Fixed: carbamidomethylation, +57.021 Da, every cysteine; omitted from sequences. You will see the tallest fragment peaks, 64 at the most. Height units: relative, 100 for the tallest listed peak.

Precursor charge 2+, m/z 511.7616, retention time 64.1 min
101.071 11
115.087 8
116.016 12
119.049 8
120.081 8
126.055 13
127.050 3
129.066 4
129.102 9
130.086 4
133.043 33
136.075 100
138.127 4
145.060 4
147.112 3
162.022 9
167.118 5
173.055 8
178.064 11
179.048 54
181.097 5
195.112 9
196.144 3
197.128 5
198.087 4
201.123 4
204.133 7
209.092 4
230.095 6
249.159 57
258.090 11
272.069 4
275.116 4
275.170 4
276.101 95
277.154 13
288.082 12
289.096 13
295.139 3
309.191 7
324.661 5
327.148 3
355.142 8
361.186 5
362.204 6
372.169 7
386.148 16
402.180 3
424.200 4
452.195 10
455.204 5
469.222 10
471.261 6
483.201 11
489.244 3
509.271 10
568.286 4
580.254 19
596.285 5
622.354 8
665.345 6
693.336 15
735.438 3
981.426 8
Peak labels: y1 (147.112); y2 (204.133); y3 (275.170); y4 (362.204); y5 (509.271); y6 (622.354); y7 (735.438); b2 (173.055); b3 (288.082); y1-H2O (129.102); y1-NH3 (130.086); a2 (145.060); immonium F (120.081)
Interpretation: DGDLLFSAGK
Conf.: probable
Mods: none
Chemical formula: C45H71N11O16
Theoretical neutral mass: 1021.5080 Da
Error: +0.6 ppm
From protein: Eukaryotic translation initiation factor 3 subunit I (Bm1_48300, A8QBF3)
Protein positions: 21-30
Organism: Brugia malayi
Precursor neutral mass: 1021.509 Da
Order not fixed by the main ion series: D1-G2

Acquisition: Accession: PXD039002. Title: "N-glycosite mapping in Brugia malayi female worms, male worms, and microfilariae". Material from Brugia malayi was analysed. Sample details: material: microfilariae; time: microfilariae; treatment: PNGase F deglycosylation in 18O water; extract: total tryptic peptides (no enrichment). Proteins were proteolysed with trypsin. Acquisition details: instrument Q Exactive, fragmentation HCD.